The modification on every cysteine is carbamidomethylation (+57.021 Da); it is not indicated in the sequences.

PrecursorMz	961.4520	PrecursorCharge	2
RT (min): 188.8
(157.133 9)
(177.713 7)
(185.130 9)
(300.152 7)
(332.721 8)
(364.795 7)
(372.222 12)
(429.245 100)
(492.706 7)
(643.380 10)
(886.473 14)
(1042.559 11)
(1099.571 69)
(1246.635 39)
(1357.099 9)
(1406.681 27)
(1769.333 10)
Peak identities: {"372.222": "y3", "429.245": "y4", "643.380": "y6", "886.473": "y8", "1042.559": "y10", "1099.571": "y11", "1246.635": "y12", "1406.681": "y13", "185.130": "b2", "300.152": "b3", "157.133": "a2"}
Candidate: IADDTCFGGVENTIGPQK, probability 0.99
Modified residues: only the fixed ones | Formula: C81H128N22O30S | Monoisotopic mass: 1920.8887 Da | Observed mass: 1920.889 Da

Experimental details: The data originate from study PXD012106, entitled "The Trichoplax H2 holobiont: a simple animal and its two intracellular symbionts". Source species: Trichoplax sp. H2. Peptides were generated by digestion with trypsin. How were the spectra acquired? On Q Exactive, using HCD.